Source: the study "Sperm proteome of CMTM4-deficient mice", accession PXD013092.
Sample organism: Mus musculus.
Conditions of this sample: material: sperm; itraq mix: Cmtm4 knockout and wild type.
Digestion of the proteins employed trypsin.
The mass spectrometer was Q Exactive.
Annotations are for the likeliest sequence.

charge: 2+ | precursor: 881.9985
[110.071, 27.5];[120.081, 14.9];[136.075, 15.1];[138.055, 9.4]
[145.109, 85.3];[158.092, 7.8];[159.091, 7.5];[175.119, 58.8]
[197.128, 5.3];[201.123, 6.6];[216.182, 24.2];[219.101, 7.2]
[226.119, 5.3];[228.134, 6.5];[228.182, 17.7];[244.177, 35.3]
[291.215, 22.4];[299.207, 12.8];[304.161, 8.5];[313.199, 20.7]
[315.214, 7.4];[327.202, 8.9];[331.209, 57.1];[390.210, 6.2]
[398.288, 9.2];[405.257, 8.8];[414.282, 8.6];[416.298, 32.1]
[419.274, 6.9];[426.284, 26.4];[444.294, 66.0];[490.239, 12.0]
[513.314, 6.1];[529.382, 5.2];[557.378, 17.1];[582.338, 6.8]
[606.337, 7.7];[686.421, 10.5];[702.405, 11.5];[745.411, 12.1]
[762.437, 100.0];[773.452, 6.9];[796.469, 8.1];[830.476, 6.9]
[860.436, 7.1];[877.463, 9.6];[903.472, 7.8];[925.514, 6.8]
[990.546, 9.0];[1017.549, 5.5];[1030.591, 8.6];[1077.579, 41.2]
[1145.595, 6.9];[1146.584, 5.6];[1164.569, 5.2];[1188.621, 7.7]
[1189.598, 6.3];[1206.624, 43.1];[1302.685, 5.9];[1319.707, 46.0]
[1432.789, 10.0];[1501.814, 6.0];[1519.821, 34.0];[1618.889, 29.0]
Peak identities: 175.12 is y1+ +R | 304.16 is y2+ +E | 490.24 is y3+ +W | 762.44 is y4+ +K[+144.1021] | 877.46 is y5+ +D | 990.55 is y6+ +L | 1077.58 is y7+ +S | 1206.62 is y8+ +E | 1319.71 is y9+ +L | 1432.79 is y10+ +I | 1519.82 is y11+ +S | 244.18 is b1+ +[+144.1021]-V | 331.21 is b2+ +S | 444.29 is b3+ +I | 557.38 is b4+ +L | 686.42 is b5+ +E | 773.45 is b6+ +S | 158.09 is y1-NH3+ | 745.41 is y4-NH3+ | 860.44 is y5-NH3+ | 1188.62 is y8-H2O+ | 1189.60 is y8-NH3+ | 1302.69 is y9-NH3+ | 1501.81 is y11-H2O+ | 313.20 is b2-H2O+ | 426.28 is b3-H2O+ | 216.18 is a1+ | 416.30 is a3+ | 529.38 is a4+ | 201.12 is internal SI | 159.09 is imm W | 145.11 is whole tag
Best match: [+144.1021]-VSILESLDK[+144.1021]WER
Confidence in the match: 0.99
Modified residues: an iTRAQ 4-plex tag on the N-terminus and an iTRAQ 4-plex tag on K9 | Share of listed intensity explained: 72% | Bond coverage: 11 of 11 | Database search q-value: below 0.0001 | Protein match: cAMP-dependent protein kinase type I-alpha regulatory subunit (Prkar1a, Q9DBC7) | Location: 253-264 | Observed mass: 1761.982 Da